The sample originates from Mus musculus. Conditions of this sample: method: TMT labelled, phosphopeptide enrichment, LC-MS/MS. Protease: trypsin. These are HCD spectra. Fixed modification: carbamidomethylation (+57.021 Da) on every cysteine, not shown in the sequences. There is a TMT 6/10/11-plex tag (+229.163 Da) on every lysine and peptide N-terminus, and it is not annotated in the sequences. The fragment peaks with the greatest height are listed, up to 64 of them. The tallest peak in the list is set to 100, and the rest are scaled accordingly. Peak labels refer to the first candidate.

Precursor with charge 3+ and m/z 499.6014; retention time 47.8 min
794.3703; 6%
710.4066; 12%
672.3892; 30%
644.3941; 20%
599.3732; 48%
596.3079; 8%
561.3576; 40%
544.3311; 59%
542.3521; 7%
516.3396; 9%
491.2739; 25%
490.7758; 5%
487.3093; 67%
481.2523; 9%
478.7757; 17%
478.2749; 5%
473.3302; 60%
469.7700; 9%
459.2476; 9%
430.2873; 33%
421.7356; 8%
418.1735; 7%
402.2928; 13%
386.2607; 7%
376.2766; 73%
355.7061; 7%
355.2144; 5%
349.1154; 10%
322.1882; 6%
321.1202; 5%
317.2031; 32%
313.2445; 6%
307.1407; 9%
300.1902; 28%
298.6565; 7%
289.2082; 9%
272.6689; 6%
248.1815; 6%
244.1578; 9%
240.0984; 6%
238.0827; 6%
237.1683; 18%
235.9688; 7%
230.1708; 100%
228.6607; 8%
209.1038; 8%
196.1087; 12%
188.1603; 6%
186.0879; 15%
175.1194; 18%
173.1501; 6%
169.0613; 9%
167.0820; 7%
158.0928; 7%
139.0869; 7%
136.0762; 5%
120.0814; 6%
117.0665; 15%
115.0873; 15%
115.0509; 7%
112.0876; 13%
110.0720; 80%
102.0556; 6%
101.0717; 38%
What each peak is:
376.2766  y1+ +K
473.3302  y2+ +P
237.1683  y2++
317.2031  b1+ +S
430.2873  b2+ +L
487.3093  b3+ +G
544.3311  b4+ +G
672.3892  b5+ +Q
542.3521  y3-H3PO4+
599.3732  y4-H3PO4+
300.1902  y4-H3PO4++
289.2082  a1+
402.2928  a2+
516.3396  a4+
644.3941  a5+
115.0509  internal-GG
158.0928  internal-GQ-CO
186.0879  internal-GQ
101.0717  immonium Q
230.1708  intact tag
Peptide candidates:
#1 SLGGQQGS(+79.97)PK (99%)
Calculated mass: 1495.7802 Da
Mass error: +1.5 ppm
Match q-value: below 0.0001
Protein match: IQ motif and SEC7 domain-containing protein 1 (Iqsec1, Q8R0S2)
Observed mass: 1495.782 Da